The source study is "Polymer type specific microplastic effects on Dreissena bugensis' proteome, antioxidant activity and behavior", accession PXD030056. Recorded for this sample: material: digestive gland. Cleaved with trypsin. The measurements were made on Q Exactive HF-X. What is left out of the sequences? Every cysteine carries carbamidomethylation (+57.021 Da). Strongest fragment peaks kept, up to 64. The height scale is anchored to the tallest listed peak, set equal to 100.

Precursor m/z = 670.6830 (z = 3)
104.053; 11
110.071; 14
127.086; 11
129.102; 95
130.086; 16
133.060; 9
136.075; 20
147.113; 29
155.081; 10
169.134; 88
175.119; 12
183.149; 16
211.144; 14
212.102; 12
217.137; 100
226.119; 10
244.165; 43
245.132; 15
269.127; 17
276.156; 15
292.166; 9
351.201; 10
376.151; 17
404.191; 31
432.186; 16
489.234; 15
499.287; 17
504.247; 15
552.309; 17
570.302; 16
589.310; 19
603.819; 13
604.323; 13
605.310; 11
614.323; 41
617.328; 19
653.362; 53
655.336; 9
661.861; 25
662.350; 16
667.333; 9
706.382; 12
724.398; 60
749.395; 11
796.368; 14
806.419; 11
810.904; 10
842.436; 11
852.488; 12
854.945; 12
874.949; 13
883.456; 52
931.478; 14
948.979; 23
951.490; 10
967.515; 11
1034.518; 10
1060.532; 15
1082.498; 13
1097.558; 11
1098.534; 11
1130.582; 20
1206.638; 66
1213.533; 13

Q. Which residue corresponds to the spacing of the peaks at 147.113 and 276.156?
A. Measured gap 129.043 versus residue mass 129.043: a match to glutamate (E).

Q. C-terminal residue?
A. K (lysine).

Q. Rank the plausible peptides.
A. IMGPNYKPGKKEDLYEK
ID confidence: 99%

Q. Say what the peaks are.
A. [(104.053, "imm. M"), (129.102, "y1-H2O"), (130.086, "y1-NH3"), (136.075, "imm. Y"), (147.113, "y1"), (217.137, "a2"), (245.132, "b2"), (276.156, "y2"), (432.186, "internal-GPNY"), (552.309, "y4"), (570.302, "y14+++"), (589.310, "y15+++"), (603.819, "y10++"), (604.323, "y10++ isotope"), (655.336, "internal-PGKKED"), (667.333, "y5"), (749.395, "y12++"), (796.368, "y6"), (806.419, "y13++"), (854.945, "y14++"), (874.949, "y15-NH3++"), (883.456, "y15++"), (948.979, "y16++"), (1206.638, "y10")]
Probable second peptide in the scan: LPYDKPGAPGTPK/2 at m/z 670.86, with b2 211.144, y2 244.165, b4 489.234, y5 499.287, b5 617.328, y8 724.398, b8 842.436, y9 852.488, y10 967.515, b11 1097.558, y11 1130.582